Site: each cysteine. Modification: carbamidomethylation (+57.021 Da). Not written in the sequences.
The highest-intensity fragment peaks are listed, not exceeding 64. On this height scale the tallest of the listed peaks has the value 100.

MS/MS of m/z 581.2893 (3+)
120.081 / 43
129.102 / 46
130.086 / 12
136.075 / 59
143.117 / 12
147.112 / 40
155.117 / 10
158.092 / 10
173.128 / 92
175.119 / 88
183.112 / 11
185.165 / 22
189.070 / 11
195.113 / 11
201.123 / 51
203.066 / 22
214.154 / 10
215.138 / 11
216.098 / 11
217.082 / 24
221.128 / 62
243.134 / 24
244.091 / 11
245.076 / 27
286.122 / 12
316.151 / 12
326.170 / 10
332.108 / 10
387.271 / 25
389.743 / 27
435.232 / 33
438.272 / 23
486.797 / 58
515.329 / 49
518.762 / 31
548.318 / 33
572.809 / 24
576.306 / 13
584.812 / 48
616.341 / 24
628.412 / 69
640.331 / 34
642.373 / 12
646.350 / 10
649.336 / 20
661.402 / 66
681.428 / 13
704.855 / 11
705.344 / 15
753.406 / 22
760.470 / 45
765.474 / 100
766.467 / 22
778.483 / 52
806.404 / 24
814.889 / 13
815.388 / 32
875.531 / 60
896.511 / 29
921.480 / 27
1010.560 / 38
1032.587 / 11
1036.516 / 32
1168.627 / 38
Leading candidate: LSDEEGTNMHLQLVR (99%)
Modifications: none | Formula: C72H120N22O26S | Calculated monoisotopic mass: 1740.8465 Da | Intensity explained: 40% | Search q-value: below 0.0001 | Protein match: N-terminal EF-hand calcium-binding protein 2 (Necab2, Q91ZP9) | Organism: Mus musculus | Observed mass: 1740.846 Da | Stretches of unproven order: G6-T7, L13-V14
Annotated peaks: 765.474 is y6, 173.128 is a2, 175.119 is y1, 628.412 is y5, 201.123 is b2, 515.329 is y4, 584.812 is y10²⁺, 1010.560 is y8, 1168.627 is y10, 640.331 is y11-H2O²⁺, 896.511 is y7, 387.271 is y3, 649.336 is y11²⁺, 705.344 is y12-NH3²⁺, 576.306 is y10-NH3²⁺, 814.889 is y14²⁺, 316.151 is b3, 183.112 is b2-H2O, 704.855 is y12-H2O²⁺, 332.108 is internal SDE, 158.092 is y1-NH3

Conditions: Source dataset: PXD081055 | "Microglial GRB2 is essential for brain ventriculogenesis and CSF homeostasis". Organism: Mus musculus. Conditions of this sample: material: whole brain; genotype: microglia-specific Grb2 knockout (Cx3cr1-Cre Grb2 fl/fl); health: hydrocephalus. Protease: trypsin. The peptide ions were fragmented by HCD; the mass spectrometer was Q Exactive Plus.